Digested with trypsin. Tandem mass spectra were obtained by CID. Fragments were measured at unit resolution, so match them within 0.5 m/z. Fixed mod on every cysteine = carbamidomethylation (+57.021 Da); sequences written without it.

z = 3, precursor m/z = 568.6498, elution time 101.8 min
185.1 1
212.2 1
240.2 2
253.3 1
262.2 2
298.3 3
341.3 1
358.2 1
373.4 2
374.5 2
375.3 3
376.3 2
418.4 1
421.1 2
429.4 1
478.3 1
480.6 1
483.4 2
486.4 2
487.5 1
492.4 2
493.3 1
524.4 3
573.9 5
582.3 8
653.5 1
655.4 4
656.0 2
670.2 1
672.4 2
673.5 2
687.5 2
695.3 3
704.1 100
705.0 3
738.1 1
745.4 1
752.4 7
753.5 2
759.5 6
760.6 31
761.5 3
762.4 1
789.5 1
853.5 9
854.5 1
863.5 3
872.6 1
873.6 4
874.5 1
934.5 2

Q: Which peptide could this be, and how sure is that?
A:
1) ALIPYVIEQTSKGER (secure)

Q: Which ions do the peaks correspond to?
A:
- y12++, 704.1
- y13++, 760.6
- y10++, 573.9
- y11++, 655.4
- y9++, 524.4
- b3, 298.3
- y8, 934.5

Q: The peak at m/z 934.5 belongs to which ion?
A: m/z 934.5 is y8: the last 8 residues (EQTSKGER), charge 1+.

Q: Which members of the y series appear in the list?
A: y8, y9, y10, y11, y12 and y13.

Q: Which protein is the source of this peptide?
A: ATP-dependent Clp protease proteolytic subunit (clpP, Q6MH11, Bdellovibrio bacteriovorus), residues 13 to 27.

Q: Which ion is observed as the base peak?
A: m/z: 704.1 | Ion: y12++ | Description: the last 12 residues (PYVIEQTSKGER), charge 2+